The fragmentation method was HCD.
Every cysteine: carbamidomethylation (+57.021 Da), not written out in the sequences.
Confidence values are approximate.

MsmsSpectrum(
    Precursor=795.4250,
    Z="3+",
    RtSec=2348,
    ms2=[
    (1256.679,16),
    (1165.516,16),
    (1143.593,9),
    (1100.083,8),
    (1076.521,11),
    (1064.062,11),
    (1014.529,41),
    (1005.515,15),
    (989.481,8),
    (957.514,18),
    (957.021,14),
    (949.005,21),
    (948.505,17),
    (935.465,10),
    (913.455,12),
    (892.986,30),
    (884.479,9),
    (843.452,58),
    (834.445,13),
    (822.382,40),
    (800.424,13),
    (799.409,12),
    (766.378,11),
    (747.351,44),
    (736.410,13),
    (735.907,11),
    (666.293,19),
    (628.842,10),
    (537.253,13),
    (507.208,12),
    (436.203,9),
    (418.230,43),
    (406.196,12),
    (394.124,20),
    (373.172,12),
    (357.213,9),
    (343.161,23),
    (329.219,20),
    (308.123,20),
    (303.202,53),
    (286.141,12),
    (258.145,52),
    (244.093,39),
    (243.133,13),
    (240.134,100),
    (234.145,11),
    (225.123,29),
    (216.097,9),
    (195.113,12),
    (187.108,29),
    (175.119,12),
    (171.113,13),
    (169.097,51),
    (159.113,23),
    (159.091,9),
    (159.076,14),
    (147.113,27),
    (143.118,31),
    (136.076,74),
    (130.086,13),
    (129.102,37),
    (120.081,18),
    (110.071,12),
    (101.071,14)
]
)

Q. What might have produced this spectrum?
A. VSAVDQVSQTISLTRPFHN[Deamidated]GVK (0.99)

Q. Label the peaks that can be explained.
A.
ion	m/z
imm Q	101.07
imm H	110.07
imm F	120.08
y1-H2O	129.10
y1-NH3	130.09
int. AV-CO	143.12
y1	147.11
int. SA	159.08
a2	159.11
b2-H2O	169.10
int. AV	171.11
b2	187.11
int. SQ	216.10
b3-H2O	240.13
int. DQ	244.09
b3	258.15
int. AVD	286.14
y3	303.20
a4	329.22
int. VDQ	343.16
b4	357.21
int. SAVD	373.17
y4	418.23
y11^2	628.84
y13^2	735.91
y13^2 13C	736.41
y7	799.41
y15-H2O^2	834.45
y15^2	843.45
y16-NH3^2	884.48
y16^2	892.99
y17-NH3^2	948.51
y17-NH3^2 13C	949.01
y17^2	957.02
y17^2 13C	957.51
y18-H2O^2	1005.52
y18^2	1014.53
y19^2	1064.06
y11	1256.68

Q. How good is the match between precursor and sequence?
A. Using the theoretical m/z of 795.4238, one obtains an error of +1.5 ppm.

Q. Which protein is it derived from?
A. Enhancer of mRNA-decapping protein 3 (EDC3, Q96F86), residues 25 to 46.

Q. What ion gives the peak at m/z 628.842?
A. m/z: 628.842 | Ion: y11^2 | Description: the last 11 residues (SLTRPFHNGVK), charge 2+

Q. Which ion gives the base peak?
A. The peak at m/z 240.134 is b3-H2O: the first 3 residues (VSA), charge 1+ after loss of water.